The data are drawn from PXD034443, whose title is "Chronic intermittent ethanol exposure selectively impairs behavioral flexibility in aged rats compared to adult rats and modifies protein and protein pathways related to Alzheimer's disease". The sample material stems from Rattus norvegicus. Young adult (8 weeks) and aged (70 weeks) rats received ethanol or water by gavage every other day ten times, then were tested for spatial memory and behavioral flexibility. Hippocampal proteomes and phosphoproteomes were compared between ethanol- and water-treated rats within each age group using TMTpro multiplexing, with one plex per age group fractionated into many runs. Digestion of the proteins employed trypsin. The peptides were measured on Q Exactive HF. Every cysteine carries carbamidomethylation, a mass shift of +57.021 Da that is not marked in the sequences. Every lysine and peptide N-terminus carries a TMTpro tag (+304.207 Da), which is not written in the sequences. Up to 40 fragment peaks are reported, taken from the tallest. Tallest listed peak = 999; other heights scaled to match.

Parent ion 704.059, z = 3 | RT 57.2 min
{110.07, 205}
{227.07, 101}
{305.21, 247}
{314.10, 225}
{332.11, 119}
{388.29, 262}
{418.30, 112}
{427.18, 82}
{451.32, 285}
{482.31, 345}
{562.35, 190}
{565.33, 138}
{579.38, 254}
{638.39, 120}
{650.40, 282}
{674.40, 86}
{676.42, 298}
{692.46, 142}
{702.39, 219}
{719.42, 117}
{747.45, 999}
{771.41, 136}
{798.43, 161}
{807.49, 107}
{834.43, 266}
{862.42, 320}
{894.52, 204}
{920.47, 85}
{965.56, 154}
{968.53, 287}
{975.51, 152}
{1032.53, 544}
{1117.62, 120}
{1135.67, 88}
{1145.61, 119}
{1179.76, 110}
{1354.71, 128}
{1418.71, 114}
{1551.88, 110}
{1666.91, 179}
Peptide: IM[+15.9949]HCLGLASDIQK
P(correct): 0.99
Molecular formula: C79[13C]14H158N20[15N]4O26S2 | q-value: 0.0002 | Protein: Biliverdin reductase A (Blvra, P46844) | Protein positions: 277-289 | Organism: Rattus norvegicus | Order not fixed by the main ion series: none
Peak assignments:
110.07,H immonium
305.21,cleaved tag
418.30,b1
451.32,y1
562.35,y2-NH3
565.33,b2
579.38,y2
638.39,b3-CH4SO
674.40,a3
692.46,y3
702.39,b3
798.43,b4-CH4SO
807.49,y4
834.43,a4
862.42,b4
894.52,y5
965.56,y6
968.53,b6-CH4SO
975.51,b5
1032.53,b6
1117.62,a7
1135.67,y8
1145.61,b7
1354.71,b10-CH4SO
1418.71,b10